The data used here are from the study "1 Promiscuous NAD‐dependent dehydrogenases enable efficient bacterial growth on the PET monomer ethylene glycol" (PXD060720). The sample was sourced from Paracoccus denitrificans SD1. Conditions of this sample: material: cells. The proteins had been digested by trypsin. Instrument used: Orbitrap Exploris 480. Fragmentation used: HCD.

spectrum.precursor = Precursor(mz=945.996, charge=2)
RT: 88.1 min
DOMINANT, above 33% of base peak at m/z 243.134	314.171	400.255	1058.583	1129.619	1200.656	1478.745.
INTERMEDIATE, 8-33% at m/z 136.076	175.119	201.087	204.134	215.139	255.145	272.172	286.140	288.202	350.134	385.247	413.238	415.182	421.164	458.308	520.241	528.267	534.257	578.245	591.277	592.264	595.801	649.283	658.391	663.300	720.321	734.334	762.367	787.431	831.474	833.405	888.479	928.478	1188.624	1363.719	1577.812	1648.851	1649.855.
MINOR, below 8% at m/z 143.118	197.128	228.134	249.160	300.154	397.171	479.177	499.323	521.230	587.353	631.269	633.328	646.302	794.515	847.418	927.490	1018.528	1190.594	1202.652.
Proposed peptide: IEAVDYAAIGTEAEGILR
ID confidence: 99%
Calculated mass: 1889.9735 Da
Explained intensity: 70%
Bonds covered: 14 of 17
Source protein: Mammalian cell entry related domain protein (Pden_2692, A1B5I5)
Peak identities: 136.076: Imm-Y, 175.119: y1, 201.087: EA internal, 215.139: a2, 243.134: b2, 286.140: AVD internal, 288.202: y2, 300.154: EAV internal, 314.171: b3, 350.134: DYA internal, 385.247: a4, 413.238: b4, 415.182: EAVD internal, 458.308: y4, 528.267: b5, 587.353: y5, 658.391: y6, 762.367: b7, 787.431: y7, 833.405: b8, 888.479: y8, 927.490: y9-H2O, 928.478: b9-H2O, 1058.583: y10, 1129.619: y11, 1200.656: y12, 1363.719: y13, 1478.745: y14, 1577.812: y15, 1648.851: y16, 1649.855: y16 isotope